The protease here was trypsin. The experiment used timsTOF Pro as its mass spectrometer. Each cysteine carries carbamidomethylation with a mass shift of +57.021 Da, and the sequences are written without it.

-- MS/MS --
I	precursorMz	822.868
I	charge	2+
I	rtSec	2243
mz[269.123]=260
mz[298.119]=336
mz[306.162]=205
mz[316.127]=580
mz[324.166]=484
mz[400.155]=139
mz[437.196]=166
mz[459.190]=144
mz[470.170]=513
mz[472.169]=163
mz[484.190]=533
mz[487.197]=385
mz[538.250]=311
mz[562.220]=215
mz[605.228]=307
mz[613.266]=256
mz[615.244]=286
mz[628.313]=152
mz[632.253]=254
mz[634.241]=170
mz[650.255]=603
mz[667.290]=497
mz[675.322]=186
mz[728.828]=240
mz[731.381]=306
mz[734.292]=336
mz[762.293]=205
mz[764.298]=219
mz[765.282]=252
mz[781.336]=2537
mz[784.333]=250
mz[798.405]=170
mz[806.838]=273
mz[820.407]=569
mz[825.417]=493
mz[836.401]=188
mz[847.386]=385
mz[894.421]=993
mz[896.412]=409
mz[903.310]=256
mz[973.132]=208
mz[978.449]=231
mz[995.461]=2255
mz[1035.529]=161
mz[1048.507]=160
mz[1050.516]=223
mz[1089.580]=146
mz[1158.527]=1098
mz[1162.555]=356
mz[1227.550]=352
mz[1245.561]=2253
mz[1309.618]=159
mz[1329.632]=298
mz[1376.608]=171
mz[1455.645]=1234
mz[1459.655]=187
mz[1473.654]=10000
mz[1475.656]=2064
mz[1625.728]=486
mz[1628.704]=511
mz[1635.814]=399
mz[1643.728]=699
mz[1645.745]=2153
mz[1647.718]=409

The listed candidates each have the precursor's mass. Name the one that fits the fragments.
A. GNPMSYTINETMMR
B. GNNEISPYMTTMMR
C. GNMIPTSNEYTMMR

Candidate A: GNPMSYTINETMMR.

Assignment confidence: confident
Peak assignments:
- b3, 269.123
- y2, 306.162
- y3, 437.196
- b5-NH3, 470.170
- b5, 487.197
- y4, 538.250
- b6-H2O, 632.253
- b6, 650.255
- y5, 667.290
- y12-NH3++, 728.828
- b7-NH3, 734.292
- y6-NH3, 764.298
- y6, 781.336
- y7, 894.421
- b9, 978.449
- y8, 995.461
- y9, 1158.527
- y10-H2O, 1227.550
- y10, 1245.561
- y11, 1376.608
- y12-H2O, 1455.645
- y12, 1473.654